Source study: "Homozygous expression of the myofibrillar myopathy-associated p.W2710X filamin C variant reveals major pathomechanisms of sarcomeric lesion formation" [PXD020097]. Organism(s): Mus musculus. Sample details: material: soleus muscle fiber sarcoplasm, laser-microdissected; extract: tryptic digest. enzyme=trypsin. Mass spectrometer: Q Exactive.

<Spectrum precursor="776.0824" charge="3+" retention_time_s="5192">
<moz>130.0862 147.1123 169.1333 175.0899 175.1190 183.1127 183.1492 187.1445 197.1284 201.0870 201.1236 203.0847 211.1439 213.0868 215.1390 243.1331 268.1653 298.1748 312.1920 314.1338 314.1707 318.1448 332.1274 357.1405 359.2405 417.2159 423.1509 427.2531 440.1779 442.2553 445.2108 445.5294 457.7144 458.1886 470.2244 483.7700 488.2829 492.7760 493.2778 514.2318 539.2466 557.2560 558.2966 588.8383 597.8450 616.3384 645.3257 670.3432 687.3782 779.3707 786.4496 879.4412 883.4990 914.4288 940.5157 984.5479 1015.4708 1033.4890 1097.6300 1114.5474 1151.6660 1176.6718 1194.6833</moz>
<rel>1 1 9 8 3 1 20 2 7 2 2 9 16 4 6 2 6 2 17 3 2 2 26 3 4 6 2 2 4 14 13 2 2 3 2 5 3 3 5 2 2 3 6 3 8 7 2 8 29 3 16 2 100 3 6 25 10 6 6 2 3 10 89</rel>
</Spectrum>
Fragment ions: 169.1333 [internal VP-CO] | 175.0899 [a2] | 175.1190 [y1] | 183.1127 [internal LS-H2O] | 183.1492 [internal PL-CO] | 187.1445 [internal LT-CO] | 197.1284 [internal VP] | 201.0870 [internal AE] | 201.1236 [internal LS] | 203.0847 [b2] | 211.1439 [internal PL] | 215.1390 [internal LT] | 243.1331 [internal EI] | 268.1653 [internal PVA] | 298.1748 [internal TVP] | 312.1920 [internal PLT] | 314.1707 [internal AEI] | 332.1274 [b3] | 359.2405 [y3] | 417.2159 [a4] | 427.2531 [internal AEIL] | 442.2553 [y8++] | 445.2108 [b4] | 483.7700 [y9-H2O++] | 488.2829 [y4] | 492.7760 [y9++] | 558.2966 [b5] | 588.8383 [y11-H2O++] | 597.8450 [y11++] | 616.3384 [y5] | 645.3257 [b6] | 687.3782 [y6] | 786.4496 [y7] | 883.4990 [y8] | 914.4288 [b9-H2O] | 984.5479 [y9] | 1015.4708 [b10-H2O] | 1033.4890 [b10] | 1097.6300 [y10] | 1114.5474 [b11-H2O] | 1176.6718 [y11-H2O] | 1194.6833 [y11]
First choice: MAEILSGTETVPLTPVAQEALR
Conf.: very high, 99%
PTMs: none
Chemical formula: C101H172N26O34S
Cleavages seen: 16 of 21
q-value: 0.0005
Protein: Titin (Ttn, A2ASS6)
Position in protein: 33703-33724
Protein's organism: Mus musculus
Precursor neutral mass: 2325.225 Da
Order taken from the database: M1-A2, G7-T10, A20-L21